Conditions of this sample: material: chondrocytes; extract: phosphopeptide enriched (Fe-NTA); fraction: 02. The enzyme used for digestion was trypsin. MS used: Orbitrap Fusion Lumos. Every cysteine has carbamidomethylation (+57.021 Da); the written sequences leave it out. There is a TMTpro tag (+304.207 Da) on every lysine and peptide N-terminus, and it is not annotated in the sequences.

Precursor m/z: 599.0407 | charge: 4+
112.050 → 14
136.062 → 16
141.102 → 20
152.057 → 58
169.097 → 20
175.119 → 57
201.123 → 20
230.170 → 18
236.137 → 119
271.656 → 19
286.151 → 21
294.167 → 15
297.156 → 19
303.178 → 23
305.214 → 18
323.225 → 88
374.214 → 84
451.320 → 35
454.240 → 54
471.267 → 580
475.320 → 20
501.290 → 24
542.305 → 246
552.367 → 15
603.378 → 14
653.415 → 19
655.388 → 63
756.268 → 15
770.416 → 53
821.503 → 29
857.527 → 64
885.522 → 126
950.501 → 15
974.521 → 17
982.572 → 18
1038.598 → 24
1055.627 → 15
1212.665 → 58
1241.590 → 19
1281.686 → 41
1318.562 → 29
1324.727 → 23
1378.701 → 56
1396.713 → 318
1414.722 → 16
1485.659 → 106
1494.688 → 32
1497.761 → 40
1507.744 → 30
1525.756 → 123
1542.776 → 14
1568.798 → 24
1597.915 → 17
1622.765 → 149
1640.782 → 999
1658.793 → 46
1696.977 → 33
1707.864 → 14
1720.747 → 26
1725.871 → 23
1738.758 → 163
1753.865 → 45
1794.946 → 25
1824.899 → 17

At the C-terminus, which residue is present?
Arginine, i.e. R.

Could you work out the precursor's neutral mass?
It comes to 2392.134 Da, via (m/z − 1.00728) × 4.

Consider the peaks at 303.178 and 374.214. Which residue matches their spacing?
The step is 71.036; alanine (A) has residue mass 71.037 and matches it.

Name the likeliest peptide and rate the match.
RHSSLPTES[+79.9663]DEDIAPAQR
Confidence: 90%
Alternative assignments: RHSSLPT[+79.9663]ESDEDIAPAQR (confidence 5%)
The site of the modification is ambiguous.

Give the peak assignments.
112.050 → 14 none
136.062 → 16 none
141.102 → 20 AP-CO internal
152.057 → 58 none
169.097 → 20 AP internal
175.119 → 57 y1
201.123 → 20 SL internal
230.170 → 18 none
236.137 → 119 y4 2+
271.656 → 19 y5 2+
286.151 → 21 y2-NH3
294.167 → 15 none
297.156 → 19 PAQ internal
303.178 → 23 y2
305.214 → 18 tag ion
323.225 → 88 none
374.214 → 84 y3
451.320 → 35 none
454.240 → 54 y4-NH3
471.267 → 580 y4
475.320 → 20 none
501.290 → 24 none
542.305 → 246 y5
552.367 → 15 none
603.378 → 14 none
653.415 → 19 none
655.388 → 63 y6
756.268 → 15 none
770.416 → 53 y7
821.503 → 29 none
857.527 → 64 a5
885.522 → 126 b5
950.501 → 15 none
974.521 → 17 none
982.572 → 18 b6
1038.598 → 24 none
1055.627 → 15 none
1212.665 → 58 b8
1241.590 → 19 none
1281.686 → 41 b9-H3PO4
1318.562 → 29 none
1324.727 → 23 none
1378.701 → 56 none
1396.713 → 318 b10-H3PO4
1414.722 → 16 none
1485.659 → 106 none
1494.688 → 32 b10
1497.761 → 40 none
1507.744 → 30 none
1525.756 → 123 b11-H3PO4
1542.776 → 14 none
1568.798 → 24 none
1597.915 → 17 none
1622.765 → 149 none
1640.782 → 999 b12-H3PO4
1658.793 → 46 none
1696.977 → 33 none
1707.864 → 14 none
1720.747 → 26 b12-H2O
1725.871 → 23 none
1738.758 → 163 b12
1753.865 → 45 b13-H3PO4
1794.946 → 25 none
1824.899 → 17 b14-H3PO4

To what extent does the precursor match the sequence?
A theoretical m/z of 599.0409 puts the error at -0.3 ppm.